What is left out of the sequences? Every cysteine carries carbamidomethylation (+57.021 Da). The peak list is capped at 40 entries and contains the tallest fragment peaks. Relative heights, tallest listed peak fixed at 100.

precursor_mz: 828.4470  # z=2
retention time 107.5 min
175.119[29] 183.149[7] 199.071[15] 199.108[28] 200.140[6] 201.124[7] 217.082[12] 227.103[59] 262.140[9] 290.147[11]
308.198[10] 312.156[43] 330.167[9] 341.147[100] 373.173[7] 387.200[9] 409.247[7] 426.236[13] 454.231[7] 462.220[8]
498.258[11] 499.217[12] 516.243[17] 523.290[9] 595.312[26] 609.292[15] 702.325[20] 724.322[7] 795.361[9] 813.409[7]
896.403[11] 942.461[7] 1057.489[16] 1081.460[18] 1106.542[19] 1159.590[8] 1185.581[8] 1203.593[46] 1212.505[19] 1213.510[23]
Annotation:
ion	m/z
y1	175.119
b2	201.124
Hits:
* TVIEVEVDEIGPSLR (tentative)
* TVVRLAQTPDERDR (speculative)
Another precursor seems to contribute: DTLIMSYEWPEDR (2+, m/z 827.88): b2 217.082, y2 290.147, b3 330.167, y4 516.243, y5 702.325, y8 1081.460, y9 1212.505

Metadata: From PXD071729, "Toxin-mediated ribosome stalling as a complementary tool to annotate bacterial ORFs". This sample is of Mycobacterium tuberculosis H37Rv origin. The proteins were cleaved with trypsin. The measurements were made on Orbitrap Eclipse.